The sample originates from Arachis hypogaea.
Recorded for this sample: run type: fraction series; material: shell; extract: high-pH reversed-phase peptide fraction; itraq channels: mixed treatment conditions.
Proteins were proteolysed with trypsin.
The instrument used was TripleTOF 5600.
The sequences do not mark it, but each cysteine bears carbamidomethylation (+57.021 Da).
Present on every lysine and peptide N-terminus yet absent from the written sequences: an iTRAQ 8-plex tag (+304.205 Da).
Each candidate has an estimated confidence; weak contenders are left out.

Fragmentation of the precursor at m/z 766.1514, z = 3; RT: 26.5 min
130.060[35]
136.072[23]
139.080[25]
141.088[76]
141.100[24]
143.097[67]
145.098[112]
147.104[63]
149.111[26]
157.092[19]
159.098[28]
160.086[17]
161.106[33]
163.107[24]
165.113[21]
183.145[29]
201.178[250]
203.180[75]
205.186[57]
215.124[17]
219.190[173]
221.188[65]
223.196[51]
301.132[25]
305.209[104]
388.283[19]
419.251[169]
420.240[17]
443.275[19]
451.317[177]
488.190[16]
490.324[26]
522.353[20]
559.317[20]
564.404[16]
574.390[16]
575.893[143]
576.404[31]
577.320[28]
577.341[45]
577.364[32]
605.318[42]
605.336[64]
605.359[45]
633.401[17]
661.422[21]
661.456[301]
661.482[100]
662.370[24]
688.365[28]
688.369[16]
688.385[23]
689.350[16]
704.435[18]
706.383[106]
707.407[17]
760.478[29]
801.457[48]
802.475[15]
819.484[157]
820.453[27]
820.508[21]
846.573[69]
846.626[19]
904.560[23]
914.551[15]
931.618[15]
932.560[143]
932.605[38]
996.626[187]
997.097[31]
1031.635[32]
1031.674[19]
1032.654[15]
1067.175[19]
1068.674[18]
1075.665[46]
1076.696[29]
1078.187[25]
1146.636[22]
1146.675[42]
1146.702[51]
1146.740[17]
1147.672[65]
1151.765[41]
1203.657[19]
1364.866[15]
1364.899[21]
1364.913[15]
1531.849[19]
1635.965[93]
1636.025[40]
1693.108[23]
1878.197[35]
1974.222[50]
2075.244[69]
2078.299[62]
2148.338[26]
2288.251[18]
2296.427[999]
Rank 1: NWTLLVDGKPIK (possible); alternatively NWTLIVDGKPIK (possible)
The sequence fits with Ile and with Leu.
Fragment matches (top candidate):
2296.427 p
661.456 y_3
451.317 y_1
419.251 b_1
932.560 b_5
575.893 y_5(2+)
706.383 b_3
1635.965 b_9
605.336 b_2
801.457 b_4-18
577.341 a_2
605.359 int(DGK)
1878.197 y_11
1031.635 b_6
760.478 p-17(3+)
904.560 a_5
1146.636 b_7
1203.657 b_8
633.401 y_6(2+)
688.369 b_3-18
564.404 y_2
689.350 b_3-17
1364.866 y_7
914.551 b_5-18